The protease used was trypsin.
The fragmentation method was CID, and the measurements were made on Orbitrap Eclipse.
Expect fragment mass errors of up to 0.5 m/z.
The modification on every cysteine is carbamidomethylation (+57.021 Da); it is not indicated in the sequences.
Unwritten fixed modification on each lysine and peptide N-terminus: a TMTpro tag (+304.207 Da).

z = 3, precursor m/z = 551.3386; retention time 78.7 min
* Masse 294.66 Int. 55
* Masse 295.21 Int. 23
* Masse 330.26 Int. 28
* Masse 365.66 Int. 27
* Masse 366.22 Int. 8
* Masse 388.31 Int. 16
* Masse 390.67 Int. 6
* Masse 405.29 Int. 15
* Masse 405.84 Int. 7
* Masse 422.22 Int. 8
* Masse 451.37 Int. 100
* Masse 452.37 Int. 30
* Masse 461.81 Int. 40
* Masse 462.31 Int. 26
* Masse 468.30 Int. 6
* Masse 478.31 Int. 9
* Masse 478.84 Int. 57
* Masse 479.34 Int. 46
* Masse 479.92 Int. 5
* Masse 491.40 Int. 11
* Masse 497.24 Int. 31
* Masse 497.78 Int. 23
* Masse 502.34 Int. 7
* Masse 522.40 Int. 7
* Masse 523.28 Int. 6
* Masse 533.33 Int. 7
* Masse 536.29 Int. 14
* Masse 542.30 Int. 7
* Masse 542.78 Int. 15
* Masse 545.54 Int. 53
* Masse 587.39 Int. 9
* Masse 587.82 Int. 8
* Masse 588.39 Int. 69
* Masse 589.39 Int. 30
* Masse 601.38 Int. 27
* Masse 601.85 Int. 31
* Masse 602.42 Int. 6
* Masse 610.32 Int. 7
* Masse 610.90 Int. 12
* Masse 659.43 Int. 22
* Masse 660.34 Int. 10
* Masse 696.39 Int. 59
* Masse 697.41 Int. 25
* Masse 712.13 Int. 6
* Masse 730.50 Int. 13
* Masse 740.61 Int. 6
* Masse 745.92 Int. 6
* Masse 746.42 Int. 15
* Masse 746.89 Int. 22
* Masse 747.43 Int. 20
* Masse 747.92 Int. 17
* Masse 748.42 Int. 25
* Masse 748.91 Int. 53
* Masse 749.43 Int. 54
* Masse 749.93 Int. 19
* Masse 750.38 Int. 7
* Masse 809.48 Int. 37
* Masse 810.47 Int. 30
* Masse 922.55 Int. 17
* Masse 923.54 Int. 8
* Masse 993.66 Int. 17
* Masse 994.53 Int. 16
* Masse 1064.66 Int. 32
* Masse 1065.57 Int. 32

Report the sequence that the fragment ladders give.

The precursor's neutral mass is 1650.994 Da, given m/z 551.3386 and charge 3+.

y series, read from the C-terminus, starting from water plus a proton (19.018):
y1 451.37: +432.35 = K(+304.21)
y2 588.39: +137.02 = H
y3 659.43: +71.04 = A
y4 730.50: +71.07 = A
Step from the final y ion to the whole peptide (MH+): 921.50 = an unresolved gap

b series, reading in from the N-terminus, initial value a proton (1.007):
b1 468.30: +467.29 = Y with the terminal +304.21
b3 696.39: +228.09 = a gap that fits D + L/I, or E + V, or M + P, or N + N (order open)
b4 809.48: +113.09 = L/I
b5 922.55: +113.07 = L/I
b6 993.66: +71.11 = A
b7 1064.66: +71.00 = A
From the last b ion up to MH+ less water: 569.33 = a gap that fits H + K(+304.21) (order open)

That gives Y<228.09>LLAAHK; these steps do not settle the rest. L stands for leucine or isoleucine, which have the same mass.

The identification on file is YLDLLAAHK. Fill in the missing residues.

LD weighs 228.111, for the gap of 228.09.
Total: 1650.995 Da calculated, 1650.994 Da from the precursor.

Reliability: 0.99
Fragment annotation: y2^2+ 294.66, y3^2+ 330.26, y4^2+ 365.66, b4^2+ 405.29, y5^2+ 422.22, y1 451.37, y1 M+1 452.37, b5^2+ 461.81, b1 468.30, y6^2+ 478.84, b6^2+ 497.24, y7^2+ 536.29, precursor-18^3+ 545.54, y2 588.39, y2 M+1 589.39, b8^2+ 601.85, y3 659.43, y3 M+1 660.34, b3 696.39, b3 M+1 697.41, y4 730.50, b4 809.48, b5 922.55, b5 M+1 923.54, b6 993.66, b7 1064.66